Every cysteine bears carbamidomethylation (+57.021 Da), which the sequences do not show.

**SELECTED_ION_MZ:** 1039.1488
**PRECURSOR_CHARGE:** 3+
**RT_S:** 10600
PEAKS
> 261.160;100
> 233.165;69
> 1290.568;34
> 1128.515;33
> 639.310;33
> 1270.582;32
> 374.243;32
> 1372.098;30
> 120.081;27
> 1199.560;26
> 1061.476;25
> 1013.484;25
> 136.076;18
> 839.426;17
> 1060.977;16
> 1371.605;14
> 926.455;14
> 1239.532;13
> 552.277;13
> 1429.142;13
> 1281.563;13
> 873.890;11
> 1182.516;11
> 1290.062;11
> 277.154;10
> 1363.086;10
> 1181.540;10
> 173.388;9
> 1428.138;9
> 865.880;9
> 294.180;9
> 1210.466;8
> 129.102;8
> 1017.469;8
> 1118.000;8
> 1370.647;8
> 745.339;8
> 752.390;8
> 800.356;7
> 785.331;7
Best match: FLLYTNENPNNFQEVAADSSSISGSNFK plus a sodium ion in place of a proton (+21.982 Da), site not determined (highly likely)
Precursor neutral mass: 3114.425 Da
Fragment ions:
120.081 → imm F
129.102 → y1-H2O
136.076 → imm Y
233.165 → a2
261.160 → b2
277.154 → y2-NH3
294.180 → y2
374.243 → b3
552.277 → y5
639.310 → y6
752.390 → b6
839.426 → y8
926.455 → y9
1013.484 → y10
1017.469 → b8
1128.515 → y11
1181.540 → y12-H2O
1182.516 → y22 2+
1199.560 → y12
1239.532 → y23 2+
1270.582 → y13
1281.563 → y24-NH3 2+
1290.062 → y24 2+
1363.086 → y25-NH3 2+
1371.605 → y25 2+
1372.098 → y25 2+ M+1
1428.138 → y26 2+

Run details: Label-free metaproteomics of stool microbes from healthy volunteers and ulcerative colitis patients, run in parallel with 16S rRNA sequencing, to find proteins differing between the groups. A subset of samples was also enriched with a biotinylated fluorophosphonate probe to profile active serine hydrolases. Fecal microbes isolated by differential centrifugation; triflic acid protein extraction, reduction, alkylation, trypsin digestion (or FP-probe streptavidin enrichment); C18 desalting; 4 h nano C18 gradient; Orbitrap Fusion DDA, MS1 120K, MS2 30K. Protease for the digest: trypsin. Instrument used: Orbitrap Fusion. Fragmentation used: HCD.